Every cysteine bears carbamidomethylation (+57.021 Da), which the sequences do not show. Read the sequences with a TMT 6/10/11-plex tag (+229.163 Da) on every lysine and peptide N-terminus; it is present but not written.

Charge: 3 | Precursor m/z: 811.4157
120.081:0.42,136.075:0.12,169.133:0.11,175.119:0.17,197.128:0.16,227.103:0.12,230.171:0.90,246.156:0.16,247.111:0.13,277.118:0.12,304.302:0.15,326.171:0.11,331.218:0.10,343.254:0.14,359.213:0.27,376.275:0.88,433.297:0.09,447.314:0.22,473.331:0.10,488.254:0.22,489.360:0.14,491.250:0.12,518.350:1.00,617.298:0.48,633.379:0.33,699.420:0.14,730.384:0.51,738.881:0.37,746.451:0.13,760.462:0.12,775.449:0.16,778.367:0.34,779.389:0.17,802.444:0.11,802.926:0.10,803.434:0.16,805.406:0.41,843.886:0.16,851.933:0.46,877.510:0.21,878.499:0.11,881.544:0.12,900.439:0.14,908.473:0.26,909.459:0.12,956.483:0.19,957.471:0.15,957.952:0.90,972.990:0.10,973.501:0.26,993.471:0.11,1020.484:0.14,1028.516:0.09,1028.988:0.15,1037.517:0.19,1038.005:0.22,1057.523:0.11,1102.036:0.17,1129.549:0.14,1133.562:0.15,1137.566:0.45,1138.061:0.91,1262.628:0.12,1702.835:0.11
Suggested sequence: EEEIPETISFEMLDAAK with a sodium ion in place of a proton (+21.982 Da); the site is not settled
Probability correct: 0.90
Measured neutral mass: 2431.225 Da
What each peak is: imm F = 120.08, internal PE = 227.10, cleaved tag = 230.17, a1 = 331.22, b1 = 359.21, y1 = 376.28, y2 = 447.31, b2 = 488.25, y3 = 518.35, b3 = 617.30, y4 = 633.38, b4 = 730.38, y11 2+ = 738.88, y5 = 746.45, parent-H2O 3+ = 805.41, y13 2+ = 851.93, y6 = 877.51, y14 2+ = 908.47, b6 = 956.48, y15 2+ = 972.99, y7 = 1028.52, y16-NH3 2+ = 1028.99, y16 2+ = 1037.52, b7 = 1057.52, y9 = 1262.63, y13 = 1702.84

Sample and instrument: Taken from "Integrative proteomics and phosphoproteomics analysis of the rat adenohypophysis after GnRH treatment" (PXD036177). Source species: Rattus norvegicus. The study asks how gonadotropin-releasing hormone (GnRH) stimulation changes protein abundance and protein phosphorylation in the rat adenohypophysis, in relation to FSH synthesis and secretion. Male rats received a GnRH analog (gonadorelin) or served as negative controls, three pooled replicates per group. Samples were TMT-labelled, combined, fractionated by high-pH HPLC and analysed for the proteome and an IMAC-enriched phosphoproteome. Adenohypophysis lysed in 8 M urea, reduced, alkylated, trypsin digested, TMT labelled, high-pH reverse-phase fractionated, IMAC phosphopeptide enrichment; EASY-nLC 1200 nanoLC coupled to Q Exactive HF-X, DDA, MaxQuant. The sample: material: adenohypophysis; multiplexed conditions: negative control and GnRH (gonadorelin) treated. Proteolysis was carried out with trypsin. Spectra were acquired by HCD fragmentation.